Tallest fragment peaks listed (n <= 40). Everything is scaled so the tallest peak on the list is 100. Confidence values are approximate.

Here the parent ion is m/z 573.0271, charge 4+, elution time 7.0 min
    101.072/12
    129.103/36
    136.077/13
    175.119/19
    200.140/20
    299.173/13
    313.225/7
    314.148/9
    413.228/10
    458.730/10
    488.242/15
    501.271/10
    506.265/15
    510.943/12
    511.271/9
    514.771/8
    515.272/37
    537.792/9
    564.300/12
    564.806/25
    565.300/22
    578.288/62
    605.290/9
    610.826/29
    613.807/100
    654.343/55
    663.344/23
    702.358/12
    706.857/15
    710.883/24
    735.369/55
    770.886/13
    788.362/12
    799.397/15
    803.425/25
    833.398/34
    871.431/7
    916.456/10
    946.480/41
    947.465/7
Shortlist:
* YGGAAGAGSGAGSVAGSADRQQTHR 0.90
Formula: C91H145N35O35
Matched intensity: 48%
Precursor neutral mass: 2288.079 Da
Order not shown by the fragments: Y1-A7, G8-S9, G16-S17, A18-Q22, T23-H24
Peaks accounted for: 175.119 [y1 +R]; 413.228 [y3 +TH]; 506.265 [y8^2]; 578.288 [y10^2 +GS]; 613.807 [y11^2 +A]; 663.344 [y12^2 +V]; 706.857 [y13^2 +S]; 735.369 [y14^2 +G]; 770.886 [y15^2 +A]; 799.397 [y16^2 +G]; 871.431 [y18^2 +GS]; 605.290 [y11-NH3^2]; 654.343 [y12-H2O^2]; 101.072 [immonium Q]; 136.077 [immonium Y]

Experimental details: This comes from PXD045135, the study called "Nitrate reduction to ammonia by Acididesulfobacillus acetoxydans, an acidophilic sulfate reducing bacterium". Source species: Acididesulfobacillus acetoxydans. Conditions of this sample: strain: DSM 29876; material: cells; medium: anoxic basal medium with glycerol and yeast extract; time: mid-exponential phase; treatment: sulfate as electron acceptor (20 mM sulfate). For digestion, trypsin was used. Mass spectrometer: Orbitrap Exploris 480. Fragmentation method: HCD.